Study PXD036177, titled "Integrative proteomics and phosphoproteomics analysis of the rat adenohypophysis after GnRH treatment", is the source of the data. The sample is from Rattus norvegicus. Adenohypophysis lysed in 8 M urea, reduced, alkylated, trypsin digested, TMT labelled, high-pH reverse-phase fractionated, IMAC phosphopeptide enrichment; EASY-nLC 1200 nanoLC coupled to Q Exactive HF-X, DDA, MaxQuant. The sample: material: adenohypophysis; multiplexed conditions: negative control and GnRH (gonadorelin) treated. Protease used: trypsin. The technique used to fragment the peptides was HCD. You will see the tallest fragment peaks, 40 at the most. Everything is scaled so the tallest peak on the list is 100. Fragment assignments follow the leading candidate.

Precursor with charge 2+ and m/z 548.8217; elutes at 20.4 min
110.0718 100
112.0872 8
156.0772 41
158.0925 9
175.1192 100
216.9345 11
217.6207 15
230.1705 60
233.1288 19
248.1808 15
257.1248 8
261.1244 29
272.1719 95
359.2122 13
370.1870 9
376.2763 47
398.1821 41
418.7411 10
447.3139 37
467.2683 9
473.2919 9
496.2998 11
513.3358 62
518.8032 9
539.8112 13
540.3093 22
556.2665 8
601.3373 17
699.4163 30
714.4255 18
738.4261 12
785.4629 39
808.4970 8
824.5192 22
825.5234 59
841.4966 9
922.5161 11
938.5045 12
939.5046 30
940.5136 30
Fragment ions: immonium H = 110.07, immonium R-NH3 = 112.09, y1-NH3+ = 158.09, y1+ = 175.12, tag ion = 230.17, b1+ = 359.21, y4+ = 496.30, precursor-H2O++ = 539.81, precursor-NH3++ = 540.31, b3+ = 601.34, b4+ = 714.43, y6+ = 738.43, b5+ = 785.46, b6+ = 922.52
Plausible peptides:
1. (tmt)-ELELAHR: very high, 98%
Modifications: a TMT 6/10/11-plex tag on the N-terminus; Elemental formula: C45[13C]4H82N13[15N]O14; Calculated monoisotopic mass: 1095.6239 Da; Share of listed intensity explained: 39%; Bonds covered: 5 of 6; Order not shown by the fragments: L2-E3